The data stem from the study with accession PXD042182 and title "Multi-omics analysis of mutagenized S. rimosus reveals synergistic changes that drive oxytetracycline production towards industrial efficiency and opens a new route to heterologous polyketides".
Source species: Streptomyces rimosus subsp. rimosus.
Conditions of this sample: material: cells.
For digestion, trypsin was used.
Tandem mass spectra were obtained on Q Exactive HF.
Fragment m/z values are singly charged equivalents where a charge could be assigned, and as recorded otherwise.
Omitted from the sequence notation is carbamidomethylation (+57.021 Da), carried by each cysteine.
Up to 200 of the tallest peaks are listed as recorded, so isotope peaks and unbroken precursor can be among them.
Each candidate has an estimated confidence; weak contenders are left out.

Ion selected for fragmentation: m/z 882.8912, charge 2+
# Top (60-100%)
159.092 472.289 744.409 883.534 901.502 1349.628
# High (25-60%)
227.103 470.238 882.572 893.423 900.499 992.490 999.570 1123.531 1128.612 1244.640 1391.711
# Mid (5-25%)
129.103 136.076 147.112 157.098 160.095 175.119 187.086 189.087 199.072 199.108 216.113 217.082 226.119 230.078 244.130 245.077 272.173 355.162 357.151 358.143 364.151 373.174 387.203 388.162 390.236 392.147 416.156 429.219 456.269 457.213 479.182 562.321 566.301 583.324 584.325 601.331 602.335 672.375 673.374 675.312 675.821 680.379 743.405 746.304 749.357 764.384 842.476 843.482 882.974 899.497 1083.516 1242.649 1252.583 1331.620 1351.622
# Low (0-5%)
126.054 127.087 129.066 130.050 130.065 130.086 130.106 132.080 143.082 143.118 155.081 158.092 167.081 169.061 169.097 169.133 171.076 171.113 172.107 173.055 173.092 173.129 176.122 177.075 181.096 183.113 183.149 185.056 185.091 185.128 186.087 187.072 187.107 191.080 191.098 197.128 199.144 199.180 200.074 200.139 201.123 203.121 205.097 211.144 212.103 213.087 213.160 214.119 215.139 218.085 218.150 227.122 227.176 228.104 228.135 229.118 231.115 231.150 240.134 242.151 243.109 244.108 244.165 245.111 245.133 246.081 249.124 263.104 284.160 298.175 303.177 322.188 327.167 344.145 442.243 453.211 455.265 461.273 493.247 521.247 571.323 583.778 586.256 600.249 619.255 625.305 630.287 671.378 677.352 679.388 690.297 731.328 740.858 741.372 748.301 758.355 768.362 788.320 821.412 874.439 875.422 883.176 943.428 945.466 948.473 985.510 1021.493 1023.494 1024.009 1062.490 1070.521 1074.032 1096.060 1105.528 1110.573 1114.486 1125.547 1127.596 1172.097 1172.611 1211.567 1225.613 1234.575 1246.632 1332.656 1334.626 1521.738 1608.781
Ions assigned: 147.112 = y1+, 218.150 = y2+, 390.236 = y4+, 461.273 = y5+, 562.321 = y6+, 677.352 = y7+, 764.384 = y8+, 893.423 = y9+, 992.490 = y10+, 1123.531 = y11+, 1252.583 = y12+, 1349.628 = y13+, 675.312 = y13++, 768.362 = y14++, 173.055 = b2+, 230.078 = b3+, 416.156 = b4+, 129.103 = y1-H2O+, 130.086 = y1-NH3+, 200.139 = y2-H2O+, 201.123 = y2-NH3+, 875.422 = y9-H2O+, 1105.528 = y11-H2O+, 1234.575 = y12-H2O+, 1331.620 = y13-H2O+, 388.162 = a4+, 226.119 = int. ATA-H2O, 244.130 = int. ATA, 358.143 = int. PEM, 457.213 = int. PEMV, 586.256 = int. PEMVE, 159.092 = immonium W, 160.095 = immonium W 13C, 227.122 = int. ATA-H2O 13C
Leading candidate: DGGWPEMVESDTATAAK (99%)
PTMs: none; Chemical formula: C74H113N19O29S; Precursor mass error: +0.3 ppm; Share of listed intensity explained: 27%; Organism: Streptomyces rimosus